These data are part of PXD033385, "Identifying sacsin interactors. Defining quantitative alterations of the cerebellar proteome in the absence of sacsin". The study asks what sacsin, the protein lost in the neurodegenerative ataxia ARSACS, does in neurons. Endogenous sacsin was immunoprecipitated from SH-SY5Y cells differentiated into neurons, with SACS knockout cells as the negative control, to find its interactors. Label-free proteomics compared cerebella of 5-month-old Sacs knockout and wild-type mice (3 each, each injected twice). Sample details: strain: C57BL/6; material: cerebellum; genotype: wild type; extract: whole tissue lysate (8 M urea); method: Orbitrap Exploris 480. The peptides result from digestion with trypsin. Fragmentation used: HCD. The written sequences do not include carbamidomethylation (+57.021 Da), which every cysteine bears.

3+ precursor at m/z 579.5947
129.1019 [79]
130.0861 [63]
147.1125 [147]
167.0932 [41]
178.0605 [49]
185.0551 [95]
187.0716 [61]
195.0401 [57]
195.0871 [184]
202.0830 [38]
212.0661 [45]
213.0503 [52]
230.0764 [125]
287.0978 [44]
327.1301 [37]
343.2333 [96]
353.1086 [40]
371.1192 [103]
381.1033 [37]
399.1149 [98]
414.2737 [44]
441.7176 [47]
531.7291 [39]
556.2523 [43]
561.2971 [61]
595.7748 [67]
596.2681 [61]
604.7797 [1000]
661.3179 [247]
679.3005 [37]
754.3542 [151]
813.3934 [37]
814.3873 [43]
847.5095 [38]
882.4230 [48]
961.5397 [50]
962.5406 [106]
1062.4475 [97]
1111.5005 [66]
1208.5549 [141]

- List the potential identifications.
  DNGELPNDERFSTDK (prob. 0.99)

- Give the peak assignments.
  {"y1-18": 129.10, "y1-17": 130.09, "y1": 147.11, "int. GE": 187.07, "a2": 202.08, "b2-18": 212.07, "b2-17": 213.05, "b2": 230.08, "b3": 287.10, "int. PND": 327.13, "b4-17": 399.11, "y7^2": 441.72, "y9^2": 556.25, "y10-18^2": 595.77, "y10-17^2": 596.27, "y10^2": 604.78, "y11^2": 661.32, "y13^2": 754.35, "y7": 882.42, "y9": 1111.50, "y10": 1208.55}

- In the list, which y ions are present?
  y1, y7, y9, y10, y11 and y13.